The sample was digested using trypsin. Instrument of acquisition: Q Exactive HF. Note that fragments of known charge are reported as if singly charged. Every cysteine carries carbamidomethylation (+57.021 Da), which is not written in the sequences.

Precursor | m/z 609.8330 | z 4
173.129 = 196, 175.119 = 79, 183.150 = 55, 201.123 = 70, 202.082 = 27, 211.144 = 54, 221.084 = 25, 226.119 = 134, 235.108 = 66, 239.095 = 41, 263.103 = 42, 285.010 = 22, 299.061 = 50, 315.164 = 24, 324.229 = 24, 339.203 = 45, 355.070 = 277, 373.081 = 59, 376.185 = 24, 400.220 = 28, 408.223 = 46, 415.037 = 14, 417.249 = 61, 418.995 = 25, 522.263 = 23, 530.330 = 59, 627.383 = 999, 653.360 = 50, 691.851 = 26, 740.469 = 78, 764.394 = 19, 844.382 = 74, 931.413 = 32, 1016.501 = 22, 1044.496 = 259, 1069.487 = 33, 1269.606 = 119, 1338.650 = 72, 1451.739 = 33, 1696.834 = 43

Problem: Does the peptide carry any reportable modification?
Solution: No, nothing to report.

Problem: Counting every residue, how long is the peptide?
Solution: Number of residues: 21.

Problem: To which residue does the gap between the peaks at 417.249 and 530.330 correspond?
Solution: The residue mass of leucine or isoleucine (L/I) is 113.084, which matches the gap of 113.081.

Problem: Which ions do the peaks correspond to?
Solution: y1 = 175.119, y3 = 417.249, y4 = 530.330, y5 = 627.383, y6 = 740.469, b2 = 201.123, b8 = 931.413, b9 = 1044.496, b11 = 1269.606, b12²⁺ = 691.851, y3-NH3 = 400.220, a2 = 173.129, a9 = 1016.501, internal-LP-CO = 183.150, internal-SN = 202.082, internal-LP = 211.144, internal-PQ = 226.119, internal-ISN = 315.164, internal-LLP = 324.229, internal-LPQ = 339.203, internal-PQISNL = 653.360

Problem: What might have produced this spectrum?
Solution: SLSDQDRELPQISNLLPLLER
Confidence: 0.99
Other candidates: none

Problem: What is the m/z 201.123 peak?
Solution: The annotation at m/z 201.123 is b2, which stands for the first 2 residues (SL), charge 1+.